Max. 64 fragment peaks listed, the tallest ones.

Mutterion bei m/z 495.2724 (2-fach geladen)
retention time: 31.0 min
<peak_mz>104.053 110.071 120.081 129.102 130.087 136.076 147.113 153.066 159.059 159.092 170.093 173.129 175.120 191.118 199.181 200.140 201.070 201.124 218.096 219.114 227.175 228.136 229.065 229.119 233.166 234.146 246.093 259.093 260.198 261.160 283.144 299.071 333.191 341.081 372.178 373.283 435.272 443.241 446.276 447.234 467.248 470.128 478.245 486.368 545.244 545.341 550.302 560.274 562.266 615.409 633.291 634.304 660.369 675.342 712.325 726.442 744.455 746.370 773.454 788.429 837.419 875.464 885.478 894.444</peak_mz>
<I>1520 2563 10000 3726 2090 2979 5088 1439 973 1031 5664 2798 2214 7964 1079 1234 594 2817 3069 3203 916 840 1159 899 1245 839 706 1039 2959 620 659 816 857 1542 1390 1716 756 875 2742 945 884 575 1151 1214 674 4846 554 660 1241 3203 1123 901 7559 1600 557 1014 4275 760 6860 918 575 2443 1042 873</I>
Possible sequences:
- NMEELLLK, firm, 99%
Chemical formula: C43H76N10O14S; Calculated monoisotopic mass: 988.5263 Da; Mass error: +4.0 ppm; Matched intensity: 25%; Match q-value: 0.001; Measured neutral mass: 988.530 Da; Residues whose order the peaks leave open: N1-M2
Peak assignments: 104.053 imm M, 129.102 y1-H2O, 130.087 y1-NH3, 147.113 y1, 218.096 a2, 229.065 b2-NH3, 246.093 b2, 260.198 y2, 372.178 int. EEL, 373.283 y3, 486.368 y4, 615.409 y5, 726.442 y6-H2O, 744.455 y6

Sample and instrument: Sample conditions: organism: Plasmodium falciparum; strain: NF54; extract: streptavidin pull-down of biotinylated proteins; method: nanoLC-MS/MS Orbitrap Exploris 480 DDA positive mode. Cleavage enzyme: trypsin. Fragmentation was done with HCD.